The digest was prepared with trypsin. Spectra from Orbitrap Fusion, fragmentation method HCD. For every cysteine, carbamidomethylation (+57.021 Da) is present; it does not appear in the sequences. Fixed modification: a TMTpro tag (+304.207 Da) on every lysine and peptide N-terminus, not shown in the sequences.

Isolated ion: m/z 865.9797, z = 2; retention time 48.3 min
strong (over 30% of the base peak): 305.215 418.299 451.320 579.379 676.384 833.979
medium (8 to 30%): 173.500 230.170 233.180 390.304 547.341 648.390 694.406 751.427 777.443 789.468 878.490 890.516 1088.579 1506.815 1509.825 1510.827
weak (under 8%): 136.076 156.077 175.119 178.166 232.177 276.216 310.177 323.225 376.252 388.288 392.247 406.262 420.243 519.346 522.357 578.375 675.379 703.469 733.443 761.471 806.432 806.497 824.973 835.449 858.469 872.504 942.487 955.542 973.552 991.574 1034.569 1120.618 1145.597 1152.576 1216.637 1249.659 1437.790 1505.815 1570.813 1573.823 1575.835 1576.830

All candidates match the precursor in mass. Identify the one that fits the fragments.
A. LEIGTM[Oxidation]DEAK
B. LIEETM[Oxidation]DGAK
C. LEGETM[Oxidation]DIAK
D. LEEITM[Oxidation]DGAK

Select D (LEEITM[Oxidation]DGAK).

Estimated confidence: 0.99
Peaks accounted for: intact tag = 305.215; a1 = 390.304; b1 = 418.299; y1 = 451.320; a2 = 519.346; y2 = 522.357; b2 = 547.341; y3 = 579.379; a3 = 648.390; b3 = 676.384; y4 = 694.406; a4 = 761.471; y5-CH4SO = 777.443; b4 = 789.468; p-CH4SO²⁺ = 833.979; b5-H2O = 872.504; y6-CH4SO = 878.490; b5 = 890.516; y6 = 942.487; b6-CH4SO = 973.552; y7-CH4SO = 991.574; b7-CH4SO = 1088.579; y8-CH4SO = 1120.618; b8-CH4SO = 1145.597; b7 = 1152.576; b9-CH4SO = 1216.637; y9-CH4SO = 1249.659